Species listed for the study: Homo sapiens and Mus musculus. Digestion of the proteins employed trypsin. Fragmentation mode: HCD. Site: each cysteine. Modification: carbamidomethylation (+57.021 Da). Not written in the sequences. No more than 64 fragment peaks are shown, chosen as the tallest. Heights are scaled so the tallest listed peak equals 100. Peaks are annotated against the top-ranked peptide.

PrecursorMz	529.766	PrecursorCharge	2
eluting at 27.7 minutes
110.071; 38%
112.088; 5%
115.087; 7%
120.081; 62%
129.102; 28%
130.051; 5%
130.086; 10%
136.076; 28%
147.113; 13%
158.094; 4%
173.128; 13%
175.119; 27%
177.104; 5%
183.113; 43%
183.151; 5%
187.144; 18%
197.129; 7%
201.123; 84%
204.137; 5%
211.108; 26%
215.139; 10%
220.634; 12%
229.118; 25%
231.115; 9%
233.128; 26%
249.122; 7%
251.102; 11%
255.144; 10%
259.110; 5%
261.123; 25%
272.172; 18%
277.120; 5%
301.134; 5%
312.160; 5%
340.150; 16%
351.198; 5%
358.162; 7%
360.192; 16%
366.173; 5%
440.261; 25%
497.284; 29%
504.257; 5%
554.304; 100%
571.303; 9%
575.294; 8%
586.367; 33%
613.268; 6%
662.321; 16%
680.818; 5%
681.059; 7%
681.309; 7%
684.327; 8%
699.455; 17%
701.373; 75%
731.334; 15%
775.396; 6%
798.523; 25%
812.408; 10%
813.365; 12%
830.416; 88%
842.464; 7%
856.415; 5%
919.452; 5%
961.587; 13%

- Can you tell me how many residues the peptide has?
  Peptide length = 10 residues.

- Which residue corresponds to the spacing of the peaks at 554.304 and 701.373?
  The separation is 147.069, consistent with phenylalanine (F) at residue mass 147.068.

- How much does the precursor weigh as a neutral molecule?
  In daltons, 1057.517, from (m/z − 1.00728) × 2.

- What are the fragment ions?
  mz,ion
175.119,y1 +R
272.172,y2 +P
440.261,y4 +PA
497.284,y5 +G
554.304,y6 +G
701.373,y7 +F
830.416,y8 +E
229.118,b2 +EV
358.162,b3 +E
158.094,y1-NH3
255.144,y2-NH3
812.408,y8-H2O
211.108,b2-H2O
340.150,b3-H2O
201.123,a2
249.122,int EF-CO
259.110,int EF-H2O
277.120,int EF
112.088,Imm-R-NH3
120.081,Imm-F

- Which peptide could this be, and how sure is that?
  EVEFGGPAPR (firm)

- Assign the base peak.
  The ion at m/z 554.304 is y6, corresponding to the last 6 residues (GGPAPR), charge 1+.

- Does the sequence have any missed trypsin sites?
  None were missed.

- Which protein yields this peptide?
  YLP motif-containing protein 1 (YLPM1, P49750, Homo sapiens), residues 1858 to 1867; number of other genes with the same peptide: 1.

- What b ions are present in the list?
  b2 and b3.